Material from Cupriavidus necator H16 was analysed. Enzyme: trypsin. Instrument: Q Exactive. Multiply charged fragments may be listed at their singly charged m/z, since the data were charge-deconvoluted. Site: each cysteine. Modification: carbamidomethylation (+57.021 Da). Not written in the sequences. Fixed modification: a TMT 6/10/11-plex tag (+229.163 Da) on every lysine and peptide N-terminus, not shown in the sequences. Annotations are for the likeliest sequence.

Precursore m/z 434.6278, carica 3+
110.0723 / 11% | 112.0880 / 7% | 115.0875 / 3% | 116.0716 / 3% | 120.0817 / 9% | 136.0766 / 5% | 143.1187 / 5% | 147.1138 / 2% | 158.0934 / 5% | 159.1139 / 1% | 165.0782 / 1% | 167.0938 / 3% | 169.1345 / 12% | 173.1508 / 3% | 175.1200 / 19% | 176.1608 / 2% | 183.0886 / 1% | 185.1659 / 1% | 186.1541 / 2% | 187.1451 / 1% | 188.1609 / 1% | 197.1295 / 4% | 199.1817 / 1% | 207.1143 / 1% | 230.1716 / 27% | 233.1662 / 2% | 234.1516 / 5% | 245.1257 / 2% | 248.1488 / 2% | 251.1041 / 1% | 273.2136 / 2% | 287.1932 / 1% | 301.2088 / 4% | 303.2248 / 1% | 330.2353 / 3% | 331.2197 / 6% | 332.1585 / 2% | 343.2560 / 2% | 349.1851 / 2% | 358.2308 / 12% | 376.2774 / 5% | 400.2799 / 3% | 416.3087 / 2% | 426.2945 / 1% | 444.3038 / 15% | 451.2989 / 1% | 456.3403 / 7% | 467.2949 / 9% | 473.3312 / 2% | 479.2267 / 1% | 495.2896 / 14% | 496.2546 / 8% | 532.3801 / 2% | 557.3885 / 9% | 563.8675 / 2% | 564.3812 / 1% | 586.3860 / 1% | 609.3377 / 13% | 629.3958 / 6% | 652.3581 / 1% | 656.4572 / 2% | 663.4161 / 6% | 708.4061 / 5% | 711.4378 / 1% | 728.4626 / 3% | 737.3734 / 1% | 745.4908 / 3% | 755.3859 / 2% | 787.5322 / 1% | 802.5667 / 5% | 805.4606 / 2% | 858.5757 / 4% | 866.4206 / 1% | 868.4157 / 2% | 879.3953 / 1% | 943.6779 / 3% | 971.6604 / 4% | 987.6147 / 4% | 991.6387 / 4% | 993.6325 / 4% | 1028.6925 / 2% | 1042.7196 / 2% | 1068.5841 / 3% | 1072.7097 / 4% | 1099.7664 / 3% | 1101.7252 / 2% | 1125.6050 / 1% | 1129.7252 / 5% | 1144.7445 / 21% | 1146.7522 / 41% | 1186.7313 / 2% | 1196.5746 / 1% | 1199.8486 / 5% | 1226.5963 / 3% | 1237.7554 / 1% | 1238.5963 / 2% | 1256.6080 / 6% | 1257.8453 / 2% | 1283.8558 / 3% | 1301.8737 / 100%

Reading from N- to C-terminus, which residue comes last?
Arginine, R.

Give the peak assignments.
[(175.1200, "y_1 +R"), (532.3801, "y_2 +K"), (745.4908, "y_4 +VN"), (858.5757, "y_5 +I"), (971.6604, "y_6 +I"), (331.2197, "b_1 +T"), (444.3038, "b_2 +I"), (557.3885, "b_3 +I"), (656.4572, "b_4 +V"), (564.3812, "b_6++ +NK"), (158.0934, "y_1-NH3"), (629.3958, "y_3-NH3"), (728.4626, "y_4-NH3"), (426.2945, "b_2-H2O"), (303.2248, "a_1"), (416.3087, "a_2"), (1301.8737, "precursor"), (112.0880, "imm. R-NH3"), (230.1716, "intact tag")]

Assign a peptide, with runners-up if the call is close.
TIIVNKR
ID confidence: 0.99
Other contenders: -

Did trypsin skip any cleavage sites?
1, after K6.

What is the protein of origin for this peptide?
NAD(P) transhydrogenase subunit beta (pntB3, Q0K715), residues 446 to 452; the same sequence is also encoded elsewhere (other genes: 2).